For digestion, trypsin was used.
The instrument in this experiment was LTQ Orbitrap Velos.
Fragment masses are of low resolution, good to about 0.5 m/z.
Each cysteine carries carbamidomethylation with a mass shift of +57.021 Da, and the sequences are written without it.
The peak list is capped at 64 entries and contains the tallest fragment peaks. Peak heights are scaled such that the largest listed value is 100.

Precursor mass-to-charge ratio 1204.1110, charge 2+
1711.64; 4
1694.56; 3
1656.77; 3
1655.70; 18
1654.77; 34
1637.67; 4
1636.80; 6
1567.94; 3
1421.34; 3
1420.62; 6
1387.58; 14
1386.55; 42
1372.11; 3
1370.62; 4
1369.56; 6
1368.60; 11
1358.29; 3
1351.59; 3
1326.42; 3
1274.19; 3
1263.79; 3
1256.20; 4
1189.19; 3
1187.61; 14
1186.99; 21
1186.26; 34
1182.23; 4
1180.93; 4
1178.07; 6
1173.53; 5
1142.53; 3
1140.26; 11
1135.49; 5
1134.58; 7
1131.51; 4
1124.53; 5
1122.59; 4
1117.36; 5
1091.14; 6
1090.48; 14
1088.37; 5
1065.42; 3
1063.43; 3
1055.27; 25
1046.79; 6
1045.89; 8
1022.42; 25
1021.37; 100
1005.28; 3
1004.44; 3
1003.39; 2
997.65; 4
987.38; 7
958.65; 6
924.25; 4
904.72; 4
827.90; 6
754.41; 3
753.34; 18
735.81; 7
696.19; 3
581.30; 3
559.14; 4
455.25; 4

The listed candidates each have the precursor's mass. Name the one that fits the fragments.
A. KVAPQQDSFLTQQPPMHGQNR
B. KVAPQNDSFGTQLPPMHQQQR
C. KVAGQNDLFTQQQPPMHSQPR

Option B. How many b and y ions does each candidate match? 4 for A, 17 for B and 6 for C.

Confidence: firm, 99%
Assignments:
559.14,y4
696.19,y5
924.25,y7
1021.37,y8
1134.58,y9
1420.62,y12
1654.77,y14
827.90,y14(2+)
1055.27,y18(2+)
1090.48,y19(2+)
1140.26,y20(2+)
753.34,b7
987.38,b9
1386.55,b13
1711.64,b16
1003.39,y8-H2O
1004.44,y8-NH3
1636.80,y14-H2O
1368.60,b13-H2O
754.41,b7 13C
1022.42,y8 13C
1135.49,y9 13C
1387.58,b13 13C
1655.70,y14 13C